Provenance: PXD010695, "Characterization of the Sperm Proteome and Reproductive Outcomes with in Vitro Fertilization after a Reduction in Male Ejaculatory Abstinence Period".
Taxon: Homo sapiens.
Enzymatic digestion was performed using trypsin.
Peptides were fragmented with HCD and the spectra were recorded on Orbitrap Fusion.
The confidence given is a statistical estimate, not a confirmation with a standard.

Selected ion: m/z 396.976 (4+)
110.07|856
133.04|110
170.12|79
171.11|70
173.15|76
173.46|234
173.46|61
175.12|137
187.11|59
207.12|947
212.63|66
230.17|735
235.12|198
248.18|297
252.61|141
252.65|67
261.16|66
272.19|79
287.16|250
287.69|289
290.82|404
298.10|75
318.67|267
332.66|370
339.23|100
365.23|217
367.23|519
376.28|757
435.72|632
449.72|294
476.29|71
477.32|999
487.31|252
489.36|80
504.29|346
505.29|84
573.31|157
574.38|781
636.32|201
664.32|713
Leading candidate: (+229.16)-HHC(+57.02)PHLPTK(+229.16)
Est. probability: 0.99
Modifications: a TMT 6/10/11-plex tag on the N-terminus, carbamidomethylation on C3 and a TMT 6/10/11-plex tag on K9; Chemical formula: C65[13C]8H115N19[15N]2O16S; Monoisotopic mass: 1583.8760 Da; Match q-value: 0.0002; Protein's organism: Homo sapiens; Order not shown by the fragments: P4-H5
Fragment matches: y1 (376.28), y2 (477.32), y3 (574.38), y3²⁺ (287.69), b1 (367.23), b2 (504.29), b2²⁺ (252.65), b3 (664.32), b3²⁺ (332.66), b5²⁺ (449.72), a1 (339.23), a2 (476.29), a3 (636.32), int. PH-CO (207.12), int. PH (235.12), int. HC(+57.02) (298.10), H immonium (110.07), C(cam) immonium (133.04), intact tag (230.17)